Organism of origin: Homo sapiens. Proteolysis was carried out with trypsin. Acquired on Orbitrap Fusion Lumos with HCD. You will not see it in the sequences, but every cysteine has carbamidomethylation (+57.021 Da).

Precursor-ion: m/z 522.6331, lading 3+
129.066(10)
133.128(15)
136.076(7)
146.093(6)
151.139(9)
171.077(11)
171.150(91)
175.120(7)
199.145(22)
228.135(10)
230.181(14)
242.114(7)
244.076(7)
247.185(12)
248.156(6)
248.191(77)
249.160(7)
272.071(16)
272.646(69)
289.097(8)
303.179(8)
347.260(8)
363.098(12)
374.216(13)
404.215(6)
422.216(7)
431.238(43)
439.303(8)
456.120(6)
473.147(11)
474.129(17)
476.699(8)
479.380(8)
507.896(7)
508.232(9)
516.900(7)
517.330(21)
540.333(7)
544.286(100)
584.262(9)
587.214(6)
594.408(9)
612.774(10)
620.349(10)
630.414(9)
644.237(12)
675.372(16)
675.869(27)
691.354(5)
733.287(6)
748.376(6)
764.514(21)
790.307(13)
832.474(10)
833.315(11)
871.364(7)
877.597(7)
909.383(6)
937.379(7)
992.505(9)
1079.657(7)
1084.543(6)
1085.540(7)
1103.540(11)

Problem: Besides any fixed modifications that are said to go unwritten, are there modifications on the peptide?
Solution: Yes. Modification entry: a SILAC label on K11 and a SILAC label on K14.

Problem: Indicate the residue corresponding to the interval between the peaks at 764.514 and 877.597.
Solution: Between the peaks lies a gap of 113.083, matching leucine or isoleucine (L/I), for which the residue mass is 113.084.

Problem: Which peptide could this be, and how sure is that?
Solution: VVQCSDLGLDK[Label:2H(4)]VPK[Label:2H(4)] - 99%

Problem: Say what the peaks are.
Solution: a2 = 171.150 | y2 = 248.191 | y12-NH3++ = 675.869 | b2 = 199.145 | y7 = 764.514 | y12-H2O++ = 675.372 | y1-H2O = 133.128 | y2-H2O = 230.181 | internal CSD = 363.098 | y11++ = 620.349 | y5 = 594.408 | y1 = 151.139 | y8++ = 439.303 | y4 = 479.380 | y3 = 347.260 | y10++ = 540.333 | y8 = 877.597 | y10 = 1079.657